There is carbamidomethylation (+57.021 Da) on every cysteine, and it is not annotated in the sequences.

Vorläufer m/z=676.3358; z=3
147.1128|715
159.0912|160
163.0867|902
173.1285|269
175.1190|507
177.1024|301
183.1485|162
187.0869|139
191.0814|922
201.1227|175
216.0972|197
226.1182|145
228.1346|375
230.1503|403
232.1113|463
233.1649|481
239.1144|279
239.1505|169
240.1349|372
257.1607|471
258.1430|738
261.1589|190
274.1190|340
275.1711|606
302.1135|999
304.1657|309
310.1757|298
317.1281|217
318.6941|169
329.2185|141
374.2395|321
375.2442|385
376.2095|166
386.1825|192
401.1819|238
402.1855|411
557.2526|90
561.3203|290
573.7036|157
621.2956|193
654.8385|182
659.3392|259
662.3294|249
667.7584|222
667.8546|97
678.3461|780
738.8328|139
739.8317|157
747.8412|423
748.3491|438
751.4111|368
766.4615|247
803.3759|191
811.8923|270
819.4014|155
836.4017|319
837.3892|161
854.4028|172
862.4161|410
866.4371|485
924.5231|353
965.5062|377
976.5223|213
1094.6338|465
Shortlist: {"(carb)-FLTKGDNNEVDDRGLYK": "99%"}
Calculated monoisotopic mass: 2025.9756 Da
Precursor error: +4.9 ppm
Intensity explained: 32%
Cleavages seen: 11 of 16
Order not fixed by the main ion series: G5-N7, N8-E9, R13-L15
Explained peaks:
y1 147.1128
a1 163.0867
b1 191.0814
b2 304.1657
y2 310.1757
y5++ 318.6941
y6++ 376.2095
y13-H2O++ 738.8328
y13++ 747.8412
y13++ isotope 748.3491
y6 751.4111
y14-NH3++ 803.3759
y14++ 811.8923
b7 819.4014
y15++ 862.4161
y7 866.4371
y8 965.5062

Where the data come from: The biological source of the sample is Homo sapiens. Peptides were produced with trypsin as the protease. Precursors were fragmented using HCD.